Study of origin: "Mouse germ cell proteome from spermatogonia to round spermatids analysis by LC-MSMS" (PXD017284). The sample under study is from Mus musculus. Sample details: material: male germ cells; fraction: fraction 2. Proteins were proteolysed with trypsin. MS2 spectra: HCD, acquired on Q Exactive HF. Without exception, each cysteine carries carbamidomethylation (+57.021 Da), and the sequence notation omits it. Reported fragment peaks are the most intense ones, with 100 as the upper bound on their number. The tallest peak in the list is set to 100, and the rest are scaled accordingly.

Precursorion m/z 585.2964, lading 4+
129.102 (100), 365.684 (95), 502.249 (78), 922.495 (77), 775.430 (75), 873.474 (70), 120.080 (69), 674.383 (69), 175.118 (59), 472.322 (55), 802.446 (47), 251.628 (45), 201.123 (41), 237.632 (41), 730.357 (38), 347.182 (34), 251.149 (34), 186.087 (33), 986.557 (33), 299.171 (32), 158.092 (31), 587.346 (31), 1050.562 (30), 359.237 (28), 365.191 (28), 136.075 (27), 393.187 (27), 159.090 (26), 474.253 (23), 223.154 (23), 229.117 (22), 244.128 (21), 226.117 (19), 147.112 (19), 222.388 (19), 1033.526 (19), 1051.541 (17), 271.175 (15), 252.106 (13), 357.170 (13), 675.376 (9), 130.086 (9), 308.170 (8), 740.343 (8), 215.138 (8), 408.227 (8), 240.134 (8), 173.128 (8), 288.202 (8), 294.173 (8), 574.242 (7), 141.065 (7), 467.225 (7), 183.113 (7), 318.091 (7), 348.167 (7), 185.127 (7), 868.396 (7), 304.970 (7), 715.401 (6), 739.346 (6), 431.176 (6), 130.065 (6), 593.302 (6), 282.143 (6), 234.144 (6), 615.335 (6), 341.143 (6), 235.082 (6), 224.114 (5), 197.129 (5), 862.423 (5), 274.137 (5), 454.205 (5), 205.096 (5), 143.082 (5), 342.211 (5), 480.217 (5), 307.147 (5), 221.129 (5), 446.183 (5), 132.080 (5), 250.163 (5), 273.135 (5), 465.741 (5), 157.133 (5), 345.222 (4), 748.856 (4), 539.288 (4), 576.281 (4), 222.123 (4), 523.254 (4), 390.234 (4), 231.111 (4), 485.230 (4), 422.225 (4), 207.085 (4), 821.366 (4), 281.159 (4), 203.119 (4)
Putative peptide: HLNHLDISDDKQFTSDIALR
Conf.: 0.99
Other possibilities: none
Modified residues: none; Elemental formula: C101H160N30O34; Monoisotopic mass: 2337.1713 Da; Mass error: -6.3 ppm; Cleavages seen: 17 of 19; Protein: Protein zyg-11 homolog B (Zyg11b, Q3UFS0); Location: 238-257; Organism: Mus musculus; Observed mass: 2337.156 Da; Order not shown by the fragments: H1-L2, D10-K11
Peak annotations: {"imm. F": 120.080, "int. IA-CO": 157.133, "y(1)-NH3+": 158.092, "int. IS-CO": 173.128, "y(1)+": 175.118, "int. IS-H2O": 183.113, "int. IA": 185.127, "int. IS": 201.123, "a(2)+": 223.154, "int. NH-CO": 224.114, "int. LD": 229.117, "int. DK": 244.128, "b(2)+": 251.149, "b(4)++": 251.628, "int. NH": 252.106, "y(2)-NH3+": 271.175, "y(2)+": 288.202, "b(5)++": 308.170, "int. SDD": 318.091, "y(3)-NH3+": 342.211, "b(3)-H2O+": 347.182, "b(3)-NH3+": 348.167, "b(6)-NH3++": 357.170, "y(3)+": 359.237, "b(3)+": 365.191, "b(6)++": 365.684, "b(7)++": 422.225, "int. DISD": 431.176, "int. SDDK": 446.183, "b(8)++": 465.741, "y(4)+": 472.322, "a(4)+": 474.253, "int. NHLD": 480.217, "b(4)+": 502.249, "b(9)++": 523.254, "y(5)+": 587.346, "b(5)+": 615.335, "y(6)+": 674.383, "b(6)+": 730.357, "y(7)+": 775.430, "y(15)++": 862.423, "y(8)+": 922.495, "y(9)-NH3+": 1033.526, "y(9)+": 1050.562}